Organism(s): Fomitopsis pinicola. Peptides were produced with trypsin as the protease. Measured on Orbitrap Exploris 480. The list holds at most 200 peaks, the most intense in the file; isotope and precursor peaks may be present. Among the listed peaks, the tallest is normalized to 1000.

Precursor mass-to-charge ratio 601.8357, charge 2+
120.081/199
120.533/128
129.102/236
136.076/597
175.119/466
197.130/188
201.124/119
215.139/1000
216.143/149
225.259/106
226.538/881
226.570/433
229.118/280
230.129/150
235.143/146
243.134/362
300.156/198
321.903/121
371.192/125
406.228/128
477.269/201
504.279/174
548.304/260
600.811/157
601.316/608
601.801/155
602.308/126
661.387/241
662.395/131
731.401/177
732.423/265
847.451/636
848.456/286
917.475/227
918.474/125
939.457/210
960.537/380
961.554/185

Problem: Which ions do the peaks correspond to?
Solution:
406.23: y4
477.27: y5
548.30: y6
661.39: y7
732.42: y8
847.45: y9
960.54: y10
243.13: b2
129.10: y1-H2O
215.14: a2
300.16: IDA internal
371.19: DALA internal
216.14: a2 isotope
662.40: y7 isotope
848.46: y9 isotope

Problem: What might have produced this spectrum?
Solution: EIIDALAATGTK (almost certain)

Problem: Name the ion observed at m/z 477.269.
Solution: You are looking at y5 at m/z 477.269, which corresponds to the last 5 residues (ATGTK), charge 1+.